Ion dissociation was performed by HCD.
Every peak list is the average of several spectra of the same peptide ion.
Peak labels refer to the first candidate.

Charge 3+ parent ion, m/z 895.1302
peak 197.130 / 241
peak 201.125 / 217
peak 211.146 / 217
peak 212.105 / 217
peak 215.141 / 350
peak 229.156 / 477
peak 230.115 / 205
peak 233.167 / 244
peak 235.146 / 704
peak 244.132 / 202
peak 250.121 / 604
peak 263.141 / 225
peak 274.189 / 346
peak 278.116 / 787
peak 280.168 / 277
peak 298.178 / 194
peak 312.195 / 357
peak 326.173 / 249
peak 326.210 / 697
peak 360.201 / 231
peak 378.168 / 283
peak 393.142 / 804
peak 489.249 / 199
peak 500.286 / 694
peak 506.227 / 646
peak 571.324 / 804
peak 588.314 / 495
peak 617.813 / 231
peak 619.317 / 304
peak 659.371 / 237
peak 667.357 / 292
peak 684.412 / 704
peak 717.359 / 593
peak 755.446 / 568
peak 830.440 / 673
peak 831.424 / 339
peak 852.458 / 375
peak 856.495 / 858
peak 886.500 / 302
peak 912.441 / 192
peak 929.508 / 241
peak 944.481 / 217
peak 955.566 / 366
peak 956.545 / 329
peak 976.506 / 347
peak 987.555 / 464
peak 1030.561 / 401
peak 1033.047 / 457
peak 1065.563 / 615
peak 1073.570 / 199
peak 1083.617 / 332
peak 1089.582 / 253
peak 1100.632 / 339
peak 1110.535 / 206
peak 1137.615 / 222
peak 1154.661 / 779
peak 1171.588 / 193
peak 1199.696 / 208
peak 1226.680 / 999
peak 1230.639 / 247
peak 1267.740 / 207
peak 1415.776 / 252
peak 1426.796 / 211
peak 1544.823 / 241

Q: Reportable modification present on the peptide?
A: The answer is no.

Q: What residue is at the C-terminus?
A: Arginine (R).

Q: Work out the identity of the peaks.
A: y(2) +VR (274.189), y(4) +PE (500.286), y(5) +A (571.324), y(6) +I (684.412), y(7) +A (755.446), y(8) +T (856.495), y(9) +V (955.566), y(10) +Q (1083.617), y(11) +A (1154.661), y(12) +I (1267.740), y(18)++ (976.506), y(19)++ +L (1033.047), y(20)++ +I (1089.582), b(2) +NY (278.116), b(3) +D (393.142), b(4) +L (506.227), b(5) +I (619.317), a(2) (250.121), internal VT (201.125), internal PEV (326.173)

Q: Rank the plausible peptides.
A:
1. NYDLILAMESEHIAQVTAIAPEVR (99%)

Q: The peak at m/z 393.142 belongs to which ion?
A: The ion at m/z 393.142 is b(3), corresponding to the first 3 residues (NYD), charge 1+.

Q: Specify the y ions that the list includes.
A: y2, y4, y5, y6, y7, y8, y9, y10, y11, y12, y18, y19 and y20.

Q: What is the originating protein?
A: Low molecular weight protein-tyrosine-phosphatase Etp (etp, P0ACZ2), residues 79 to 102.

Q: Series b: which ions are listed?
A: b2, b3, b4 and b5.